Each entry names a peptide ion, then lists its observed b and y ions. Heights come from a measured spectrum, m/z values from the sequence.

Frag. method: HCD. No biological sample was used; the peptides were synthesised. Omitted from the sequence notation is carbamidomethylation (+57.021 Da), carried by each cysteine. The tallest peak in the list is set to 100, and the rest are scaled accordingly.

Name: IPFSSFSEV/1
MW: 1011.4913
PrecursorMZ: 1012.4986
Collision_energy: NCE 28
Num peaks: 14
211.144 35 b2
247.129 3 y2
334.161 9 y3
358.213 28 b3
445.245 42 b4
481.229 6 y4
532.277 34 b5
568.261 4 y5
655.293 13 y6
679.345 41 b6
766.377 32 b7
802.362 6 y7
895.420 60 b8
899.415 100 y8

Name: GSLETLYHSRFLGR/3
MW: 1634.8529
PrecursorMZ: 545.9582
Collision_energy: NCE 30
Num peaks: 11
145.061 4 b2
175.119 3 y1
258.145 4 b3
368.217 4 y6++
387.187 2 b4
436.746 9 y7++
518.278 28 y8++
574.820 26 y9++
625.344 100 y10++
689.865 98 y11++
746.407 26 y12++

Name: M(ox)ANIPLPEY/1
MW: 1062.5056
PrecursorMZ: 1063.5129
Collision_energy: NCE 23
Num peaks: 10
219.080 3 b2
333.123 4 b3
408.177 28 y3
446.207 34 b4
543.260 6 b5
618.313 100 y5
656.344 47 b6
731.397 5 y6
845.440 2 y7
882.439 7 b8

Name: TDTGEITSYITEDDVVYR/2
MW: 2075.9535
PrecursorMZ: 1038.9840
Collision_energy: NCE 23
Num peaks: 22
175.119 12 y1
338.182 27 y2
437.251 23 y3
504.194 38 b5
536.319 8 y4
617.278 58 b6
651.346 8 y5
718.325 27 b7
766.373 19 y6
805.357 15 b8
895.416 27 y7
930.947 19 y16++
968.421 27 b9
996.463 100 y8
1081.505 31 b10
1109.547 69 y9
1182.552 8 b11
1272.611 38 y10
1311.595 4 b12
1359.643 38 y11
1460.690 54 y12
1573.774 12 y13

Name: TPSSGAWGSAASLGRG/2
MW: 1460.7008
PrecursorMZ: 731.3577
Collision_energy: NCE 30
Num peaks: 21
199.108 27 b2
286.140 12 b3
289.162 12 y3
373.172 11 b4
402.246 7 y4
430.193 7 b5
481.246 2 y10++
489.278 15 y5
501.230 19 b6
560.315 13 y6
631.352 16 y7
680.834 60 y15++
718.384 22 y8
744.331 6 b8
775.406 100 y9
902.400 3 b10
961.485 76 y10
1032.522 23 y11
1089.544 36 y12
1176.576 28 y13
1263.608 32 y14

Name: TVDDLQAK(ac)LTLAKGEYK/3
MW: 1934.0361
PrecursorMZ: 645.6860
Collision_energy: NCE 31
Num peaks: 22
147.113 9 y1
201.123 37 b2
310.176 20 y2
316.150 9 b3
431.177 8 b4
455.256 2 y8++
496.240 13 y4
596.850 6 y10++
624.335 14 y5
632.369 19 y11++
695.372 15 y6
696.398 19 y12++
752.940 18 y13++
808.456 14 y7
810.454 14 y14++
867.967 100 y15++
909.504 40 y8
917.501 7 y16++
1022.588 37 y9
1192.694 23 y10
1263.731 26 y11
1391.789 5 y12